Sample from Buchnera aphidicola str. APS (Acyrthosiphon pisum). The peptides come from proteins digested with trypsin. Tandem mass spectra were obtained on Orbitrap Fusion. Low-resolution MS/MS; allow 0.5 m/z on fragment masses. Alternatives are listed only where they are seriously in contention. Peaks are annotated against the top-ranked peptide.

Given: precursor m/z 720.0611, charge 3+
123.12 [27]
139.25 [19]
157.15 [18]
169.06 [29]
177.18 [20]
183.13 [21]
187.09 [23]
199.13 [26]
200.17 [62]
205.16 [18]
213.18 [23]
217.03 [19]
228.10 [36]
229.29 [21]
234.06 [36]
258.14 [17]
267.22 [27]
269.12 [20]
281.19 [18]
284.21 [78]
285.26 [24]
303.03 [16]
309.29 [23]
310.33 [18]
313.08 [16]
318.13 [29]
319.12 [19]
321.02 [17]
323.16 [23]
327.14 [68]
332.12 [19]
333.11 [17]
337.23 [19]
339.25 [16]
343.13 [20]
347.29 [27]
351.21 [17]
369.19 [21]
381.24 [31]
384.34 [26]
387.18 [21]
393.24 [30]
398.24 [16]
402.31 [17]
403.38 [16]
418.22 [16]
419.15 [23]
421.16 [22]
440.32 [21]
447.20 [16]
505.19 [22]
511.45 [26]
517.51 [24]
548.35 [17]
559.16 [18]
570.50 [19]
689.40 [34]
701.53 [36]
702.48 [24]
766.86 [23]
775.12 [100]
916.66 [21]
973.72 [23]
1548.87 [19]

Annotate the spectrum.
y2 +SK at 234.06 | y3 +L at 347.29 | y5 +GL at 517.51 | y7 +TA at 689.40 | y10 +GNL at 973.72 | y15 at 1548.87 | y15++ at 775.12 | b2 +NL at 228.10 | b3 +V at 327.14 | b4 +I at 440.32 | b5 +A at 511.45 | b3-H2O at 309.29 | a2 at 200.17 | y9 or y18++ at 916.66

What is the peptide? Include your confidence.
{"NLVIAVPC[Carbamidomethyl]GNFGNLTAGLLSK": "99%"}

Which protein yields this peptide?
Threonine synthase (thrC, P57289), residues 242 to 262.

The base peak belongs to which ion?
The ion y15++ accounts for m/z 775.12: the last 15 residues (PCGNFGNLTAGLLSK), charge 2+.

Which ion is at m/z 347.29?
The ion y3 accounts for m/z 347.29: the last 3 residues (LSK), charge 1+.